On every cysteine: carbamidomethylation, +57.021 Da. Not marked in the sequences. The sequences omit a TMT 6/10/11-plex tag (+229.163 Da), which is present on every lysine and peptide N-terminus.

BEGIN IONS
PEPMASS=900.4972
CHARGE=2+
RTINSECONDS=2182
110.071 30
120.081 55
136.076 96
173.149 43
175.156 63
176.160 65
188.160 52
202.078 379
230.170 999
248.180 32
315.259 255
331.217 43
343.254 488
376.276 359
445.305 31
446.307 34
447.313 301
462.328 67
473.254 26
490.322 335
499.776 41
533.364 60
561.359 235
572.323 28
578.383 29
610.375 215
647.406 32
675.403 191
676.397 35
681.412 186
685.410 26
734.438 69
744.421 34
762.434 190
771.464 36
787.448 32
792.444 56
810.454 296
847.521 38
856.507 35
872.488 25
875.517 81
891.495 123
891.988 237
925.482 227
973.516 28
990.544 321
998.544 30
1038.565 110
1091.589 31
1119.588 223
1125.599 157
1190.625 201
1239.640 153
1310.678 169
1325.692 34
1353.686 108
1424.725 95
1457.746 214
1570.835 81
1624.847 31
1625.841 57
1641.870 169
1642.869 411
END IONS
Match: LFANSIDEAYAK
Conf.: 99%
Mass error: -4.0 ppm
Matched intensity: 79%
Bonds covered: 11 of 11
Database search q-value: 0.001
Protein match: F0F1 ATP synthase subunit epsilon (EU348_11315, A0A411DN04)
Residues: 49-60
Neutral mass: 1798.980 Da
Peak assignments: 376.276 y1, 447.313 y2, 610.375 y3, 681.412 y4, 810.454 y5, 925.482 y6, 1038.565 y7, 1125.599 y8, 1239.640 y9, 1310.678 y10, 1457.746 y11, 343.254 b1, 490.322 b2, 561.359 b3, 675.403 b4, 762.434 b5, 875.517 b6, 990.544 b7, 1119.588 b8, 1190.625 b9, 1353.686 b10, 1424.725 b11, 792.444 y5-H2O, 744.421 b5-H2O, 973.516 b7-NH3, 315.259 a1, 462.328 a2, 533.364 a3, 647.406 a4, 734.438 a5, 847.521 a6, 1091.589 a8, 1325.692 a10, 891.495 precursor-H2O++, 891.988 precursor-NH3++, 120.081 Imm-F, 136.076 Imm-Y, 230.170 cleaved tag

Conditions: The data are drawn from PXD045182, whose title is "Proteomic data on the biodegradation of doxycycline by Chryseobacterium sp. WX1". The sample material stems from Chryseobacterium sp. P567. Recorded for this sample: strain: WX1; material: cells; time: 24 h; medium: doxycycline degradation medium. Protease used: trypsin. Tandem mass spectra were obtained on Orbitrap Exploris 480 by means of HCD fragmentation.